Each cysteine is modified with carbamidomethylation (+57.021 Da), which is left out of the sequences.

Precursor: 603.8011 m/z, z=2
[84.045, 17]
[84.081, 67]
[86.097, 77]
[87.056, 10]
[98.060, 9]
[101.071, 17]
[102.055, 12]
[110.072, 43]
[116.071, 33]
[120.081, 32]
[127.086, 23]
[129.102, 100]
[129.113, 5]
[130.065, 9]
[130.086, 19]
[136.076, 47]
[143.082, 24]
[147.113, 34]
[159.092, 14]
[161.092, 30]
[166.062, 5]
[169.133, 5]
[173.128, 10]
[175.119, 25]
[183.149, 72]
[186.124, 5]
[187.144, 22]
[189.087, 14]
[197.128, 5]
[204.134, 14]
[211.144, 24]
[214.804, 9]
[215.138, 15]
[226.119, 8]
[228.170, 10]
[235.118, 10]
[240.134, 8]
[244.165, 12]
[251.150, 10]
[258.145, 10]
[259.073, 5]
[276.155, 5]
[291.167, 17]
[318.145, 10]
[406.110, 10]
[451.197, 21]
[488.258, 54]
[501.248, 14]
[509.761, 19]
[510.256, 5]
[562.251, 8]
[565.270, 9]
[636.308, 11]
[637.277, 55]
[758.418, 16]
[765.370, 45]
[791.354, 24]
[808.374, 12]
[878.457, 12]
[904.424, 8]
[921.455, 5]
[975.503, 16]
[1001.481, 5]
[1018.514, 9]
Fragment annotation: 129.10 y1-H2O, 86.10 Imm-L/I, 84.08 Imm-K-NH3, 637.28 y5, 147.11 y1, 161.09 a2, 791.35 y6-NH3, 451.20 y4, 130.09 y1-NH3, 509.76 y8++, 291.17 y3, 189.09 b2, 501.25 y8-NH3++, 159.09 Imm-W, 204.13 y2, 808.37 y6, 258.15 a3, 1018.51 y8, 186.12 y2-H2O, 1001.48 y8-NH3, 921.46 y7
Assignment: STPIK[Carbamyl]WCSGK
Conf.: leaning
Other candidates: [Carbamyl]-STPIKWCSGK, doubtful
Too few site-determining ions to place the modification firmly.

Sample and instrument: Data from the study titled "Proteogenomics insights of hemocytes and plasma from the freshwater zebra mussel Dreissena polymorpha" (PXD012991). The sample under study is from Dreissena polymorpha. Proteolytic enzyme: trypsin. The spectra were recorded on Q Exactive.